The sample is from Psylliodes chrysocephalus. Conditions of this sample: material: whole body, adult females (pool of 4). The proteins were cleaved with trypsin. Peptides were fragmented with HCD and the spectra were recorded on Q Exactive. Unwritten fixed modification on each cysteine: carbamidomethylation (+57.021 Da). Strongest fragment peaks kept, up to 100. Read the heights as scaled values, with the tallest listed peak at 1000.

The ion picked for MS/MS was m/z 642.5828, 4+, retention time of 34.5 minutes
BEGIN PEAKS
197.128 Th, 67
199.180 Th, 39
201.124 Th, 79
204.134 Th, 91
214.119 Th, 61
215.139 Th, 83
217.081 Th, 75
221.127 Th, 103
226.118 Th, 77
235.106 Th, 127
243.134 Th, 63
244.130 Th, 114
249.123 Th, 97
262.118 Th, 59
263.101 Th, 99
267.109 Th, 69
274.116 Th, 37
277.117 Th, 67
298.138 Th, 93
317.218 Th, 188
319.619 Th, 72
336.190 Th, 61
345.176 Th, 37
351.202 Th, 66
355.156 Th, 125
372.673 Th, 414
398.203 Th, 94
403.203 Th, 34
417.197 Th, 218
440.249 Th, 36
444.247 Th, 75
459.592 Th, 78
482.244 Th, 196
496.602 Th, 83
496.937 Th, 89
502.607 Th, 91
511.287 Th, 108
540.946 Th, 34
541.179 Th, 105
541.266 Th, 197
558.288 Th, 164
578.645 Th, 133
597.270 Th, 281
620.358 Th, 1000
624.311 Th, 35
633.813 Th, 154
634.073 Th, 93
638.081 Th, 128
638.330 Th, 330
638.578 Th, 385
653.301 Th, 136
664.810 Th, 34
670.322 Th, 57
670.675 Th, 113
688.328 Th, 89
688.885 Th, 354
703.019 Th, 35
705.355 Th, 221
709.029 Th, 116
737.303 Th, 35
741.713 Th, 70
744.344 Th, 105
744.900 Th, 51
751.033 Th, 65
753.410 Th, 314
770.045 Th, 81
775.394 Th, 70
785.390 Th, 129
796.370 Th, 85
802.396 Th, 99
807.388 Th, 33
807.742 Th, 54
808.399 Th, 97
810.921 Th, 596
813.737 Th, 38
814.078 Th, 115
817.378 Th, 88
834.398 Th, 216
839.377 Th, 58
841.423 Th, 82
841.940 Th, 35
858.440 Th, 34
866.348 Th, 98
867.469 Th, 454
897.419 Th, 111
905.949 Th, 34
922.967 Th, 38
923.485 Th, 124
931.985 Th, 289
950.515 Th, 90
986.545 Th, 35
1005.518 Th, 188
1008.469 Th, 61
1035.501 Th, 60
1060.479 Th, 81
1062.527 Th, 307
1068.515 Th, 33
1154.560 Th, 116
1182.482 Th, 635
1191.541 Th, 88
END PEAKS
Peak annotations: nothing assigned
Rank 1: unassigned
Measured neutral mass: 2566.302 Da